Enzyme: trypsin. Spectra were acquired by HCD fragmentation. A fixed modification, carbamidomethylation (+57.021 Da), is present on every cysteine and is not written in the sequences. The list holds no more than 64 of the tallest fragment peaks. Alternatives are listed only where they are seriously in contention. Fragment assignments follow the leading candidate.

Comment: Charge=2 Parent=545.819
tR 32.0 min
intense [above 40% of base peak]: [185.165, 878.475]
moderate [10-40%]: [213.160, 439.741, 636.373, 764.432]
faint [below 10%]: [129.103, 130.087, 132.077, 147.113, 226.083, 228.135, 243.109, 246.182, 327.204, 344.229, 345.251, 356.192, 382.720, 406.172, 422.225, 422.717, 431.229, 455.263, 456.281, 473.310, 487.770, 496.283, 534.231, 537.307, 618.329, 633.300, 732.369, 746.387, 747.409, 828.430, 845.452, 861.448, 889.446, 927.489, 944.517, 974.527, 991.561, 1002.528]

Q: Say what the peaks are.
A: y1 +K at 147.113, y2 +V at 246.182, y3 +V at 345.251, y4 +Q at 473.310, y5 +Y at 636.373, y6 +Q at 764.432, y6++ at 382.720, y7 +N at 878.475, y7++ at 439.741, y8 +I at 991.561, y8++ at 496.283, b2 +VI at 213.160, b3 +N at 327.204, b4 +Q at 455.263, b5 +Y at 618.329, b6 +Q at 746.387, b7 +V at 845.452, b8 +V at 944.517, y1-H2O at 129.103, y1-NH3 at 130.087, y4-NH3 at 456.281, y6-NH3 at 747.409, y7-NH3 at 861.448, y7-NH3++ at 431.229, y8-NH3 at 974.527, y8-NH3++ at 487.770, b7-NH3 at 828.430, b8-NH3 at 927.489, a2 at 185.165, prec-NH3++ at 537.307, internal-IN at 228.135, internal-NQ at 243.109, internal-INQ at 356.192, internal-NQY at 406.172, internal-NQYQ at 534.231

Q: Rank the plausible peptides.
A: VINQYQVVK
Chance of being right: 99%

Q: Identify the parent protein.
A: Ubiquitin carboxyl-terminal hydrolase 10 (USP10, Q14694), residues 772 to 780.

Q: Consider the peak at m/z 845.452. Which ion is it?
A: The ion observed at m/z 845.452 is b7. It represents the first 7 residues (VINQYQV), charge 1+.

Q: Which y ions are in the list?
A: y1, y2, y3, y4, y5, y6, y7 and y8.

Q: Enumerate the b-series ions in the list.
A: b2, b3, b4, b5, b6, b7 and b8.